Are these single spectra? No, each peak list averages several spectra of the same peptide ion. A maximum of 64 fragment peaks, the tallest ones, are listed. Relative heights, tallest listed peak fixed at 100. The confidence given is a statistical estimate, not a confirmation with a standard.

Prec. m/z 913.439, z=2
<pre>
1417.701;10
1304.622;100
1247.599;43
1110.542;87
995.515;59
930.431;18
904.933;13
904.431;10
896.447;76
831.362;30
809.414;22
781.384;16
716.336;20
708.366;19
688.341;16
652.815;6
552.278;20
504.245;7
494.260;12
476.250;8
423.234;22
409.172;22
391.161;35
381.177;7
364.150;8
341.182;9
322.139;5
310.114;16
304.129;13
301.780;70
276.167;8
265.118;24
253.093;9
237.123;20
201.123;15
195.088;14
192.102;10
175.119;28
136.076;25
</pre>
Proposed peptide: YTGSIGHDVSTGVEFTR
Match confidence: 99%
Mods: none; Molecular formula: C79H120N22O28
Explained peaks: {"y1+": 175.119, "y2+": 276.167, "y3+": 423.234, "y4+": 552.278, "y6+": 708.366, "y7+": 809.414, "y8+": 896.447, "y9+": 995.515, "y10+": 1110.542, "y11+": 1247.599, "y12+": 1304.622, "y12++": 652.815, "y13+": 1417.701, "y15++": 781.384, "b2+": 265.118, "b3+": 322.139, "b4+": 409.172, "b7+": 716.336, "b8+": 831.362, "b9+": 930.431, "b3-H2O+": 304.129, "b4-H2O+": 391.161, "b5-H2O+": 504.245, "a2+": 237.123, "a4+": 381.177, "a7+": 688.341, "precursor-H2O++": 904.431, "precursor-NH3++": 904.933, "internal GH": 195.088, "internal SI": 201.123, "internal HD": 253.093, "internal GHD": 310.114, "Imm-Y": 136.076}

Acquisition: The sample derives from Escherichia coli. Fragmentation: HCD.